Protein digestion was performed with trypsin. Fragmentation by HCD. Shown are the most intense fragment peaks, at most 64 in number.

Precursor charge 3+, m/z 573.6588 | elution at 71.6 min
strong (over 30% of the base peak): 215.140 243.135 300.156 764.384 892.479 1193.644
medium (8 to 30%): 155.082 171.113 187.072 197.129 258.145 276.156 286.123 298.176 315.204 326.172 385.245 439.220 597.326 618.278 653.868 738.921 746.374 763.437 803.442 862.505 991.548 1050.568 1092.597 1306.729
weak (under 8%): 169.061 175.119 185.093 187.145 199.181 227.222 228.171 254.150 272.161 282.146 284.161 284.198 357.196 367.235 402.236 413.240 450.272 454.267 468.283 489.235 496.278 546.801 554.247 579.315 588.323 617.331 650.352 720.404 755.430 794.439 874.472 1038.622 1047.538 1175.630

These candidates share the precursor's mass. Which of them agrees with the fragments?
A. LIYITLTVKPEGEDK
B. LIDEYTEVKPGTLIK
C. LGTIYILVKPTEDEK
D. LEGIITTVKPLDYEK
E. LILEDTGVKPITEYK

Candidate D. Matched b and y ions stand at 1 for A, 2 for B, 5 for C, 18 for D and 2 for E.

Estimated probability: 99%
Identified fragments:
215.140 → a2
764.384 → y6
1193.644 → y10
892.479 → y7
243.135 → b2
300.156 → b3
1092.597 → y9
597.326 → y10^2+
738.921 → y13^2+
653.868 → y11^2+
991.548 → y8
439.220 → y3
187.072 → int(EG)
746.374 → y6-18
1306.729 → y11
171.113 → int(GI)
385.245 → a4
803.442 → y14^2+
258.145 → y2-18
326.172 → int(PLD)
618.278 → int(PLDYE)
276.156 → y2
554.247 → y4
546.801 → y9^2+
284.198 → int(GII)
454.267 → int(KPLD)
489.235 → int(PLDY)
794.439 → y14-18^2+
413.240 → b4
228.171 → int(VK)
874.472 → y7-18
169.061 → int(EG-18)
282.146 → b3-18
272.161 → a3
496.278 → y8^2+
1175.630 → y10-18
588.323 → y10-18^2+